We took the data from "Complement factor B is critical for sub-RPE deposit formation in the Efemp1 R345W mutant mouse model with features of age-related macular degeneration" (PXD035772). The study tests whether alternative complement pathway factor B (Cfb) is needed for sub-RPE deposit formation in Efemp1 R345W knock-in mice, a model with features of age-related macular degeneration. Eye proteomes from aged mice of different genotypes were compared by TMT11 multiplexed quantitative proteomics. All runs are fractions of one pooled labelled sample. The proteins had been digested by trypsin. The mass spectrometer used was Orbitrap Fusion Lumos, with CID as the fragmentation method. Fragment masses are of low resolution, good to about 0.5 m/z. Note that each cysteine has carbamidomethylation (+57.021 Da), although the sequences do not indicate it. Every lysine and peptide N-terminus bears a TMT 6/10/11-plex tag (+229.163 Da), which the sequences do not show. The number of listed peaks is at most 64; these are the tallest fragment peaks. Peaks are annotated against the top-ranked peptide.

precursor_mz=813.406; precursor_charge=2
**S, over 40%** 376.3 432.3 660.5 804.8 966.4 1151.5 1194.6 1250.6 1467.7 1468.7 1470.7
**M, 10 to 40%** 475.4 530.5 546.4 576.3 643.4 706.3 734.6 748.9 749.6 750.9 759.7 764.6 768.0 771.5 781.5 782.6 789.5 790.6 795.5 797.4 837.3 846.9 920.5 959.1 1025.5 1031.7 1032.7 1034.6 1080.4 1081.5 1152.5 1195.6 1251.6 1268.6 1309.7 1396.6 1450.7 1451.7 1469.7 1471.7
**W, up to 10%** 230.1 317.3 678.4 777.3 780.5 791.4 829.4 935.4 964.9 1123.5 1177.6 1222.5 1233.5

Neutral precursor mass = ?
By the relation M = (m/z − 1.00728) × 2, M is 1624.797 Da.

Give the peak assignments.
376.3 is y(1) +K, 475.4 is y(2) +V, 546.4 is y(3) +A, 660.5 is y(4) +N, 789.5 is y(5) +E, 920.5 is y(6) +M, 1034.6 is y(7) +N, 1194.6 is y(8) +C, 1309.7 is y(9) +D, 317.3 is b(1) +S, 432.3 is b(2) +D, 706.3 is b(4) +CN, 837.3 is b(5) +M, 966.4 is b(6) +E, 1080.4 is b(7) +N, 1151.5 is b(8) +A, 1250.6 is b(9) +V, 643.4 is y(4)-NH3, 771.5 is y(5)-H2O, 1177.6 is y(8)-NH3, 1233.5 is b(9)-NH3, 678.4 is a(4), 1123.5 is a(8), 804.8 is p-H2O++, 790.6 is y(5) isotope, 1081.5 is b(7) isotope, 1152.5 is b(8) isotope, 1195.6 is y(8) isotope, 1251.6 is b(9) isotope

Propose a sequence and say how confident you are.
1) SDCNMENAVK	0.99

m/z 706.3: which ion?
The identity of the m/z 706.3 peak is b(4): the first 4 residues (SDCN), charge 1+.